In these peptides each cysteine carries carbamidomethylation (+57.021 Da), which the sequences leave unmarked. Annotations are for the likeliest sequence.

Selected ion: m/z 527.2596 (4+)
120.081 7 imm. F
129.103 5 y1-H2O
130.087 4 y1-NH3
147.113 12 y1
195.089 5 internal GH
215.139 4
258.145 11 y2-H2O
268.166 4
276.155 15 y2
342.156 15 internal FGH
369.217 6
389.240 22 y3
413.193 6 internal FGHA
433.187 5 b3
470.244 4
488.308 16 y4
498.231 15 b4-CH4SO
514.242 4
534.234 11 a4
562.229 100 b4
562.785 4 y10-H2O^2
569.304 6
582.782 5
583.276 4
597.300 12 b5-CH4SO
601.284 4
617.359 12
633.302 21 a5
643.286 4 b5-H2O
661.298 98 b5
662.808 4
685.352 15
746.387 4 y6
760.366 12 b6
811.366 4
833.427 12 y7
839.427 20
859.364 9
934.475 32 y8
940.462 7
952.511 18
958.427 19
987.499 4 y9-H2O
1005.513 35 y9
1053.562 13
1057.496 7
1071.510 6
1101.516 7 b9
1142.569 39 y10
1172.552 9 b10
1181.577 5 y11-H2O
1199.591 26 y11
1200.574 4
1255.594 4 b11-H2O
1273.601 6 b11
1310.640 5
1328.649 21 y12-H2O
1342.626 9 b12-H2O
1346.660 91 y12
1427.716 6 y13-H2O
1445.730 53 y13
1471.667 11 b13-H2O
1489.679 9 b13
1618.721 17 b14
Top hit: M[+15.9949]REEVVFGHATSEEVLEK
Confidence in the match: 99%
PTMs: oxidation on M1
Chemical formula: C90H144N24O32S
Theoretical neutral mass: 2105.0099 Da
Precursor error: -0.3 ppm
Explained intensity: 81%
Bonds covered: 15 of 17
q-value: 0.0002
Protein match: Protein disulfide-isomerase (LOC113501793, A0A7E5WEJ6)
Residues: 175-192
Organism: Trichoplusia ni
Neutral mass: 2105.009 Da
Residues whose order the peaks leave open: M1-E3

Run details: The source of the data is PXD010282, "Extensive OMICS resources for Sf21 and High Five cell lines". Species listed for the study: Spodoptera frugiperda and Trichoplusia ni. Recorded for this sample: strain: High Five; material: cells; extract: tryptic peptides, high pH reversed-phase prefractionated; method: MaxQuant Andromeda peak list, HCD FTMS. enzyme=trypsin. Processing: isotope clusters collapsed and converted to charge 1; other peaks left as measured.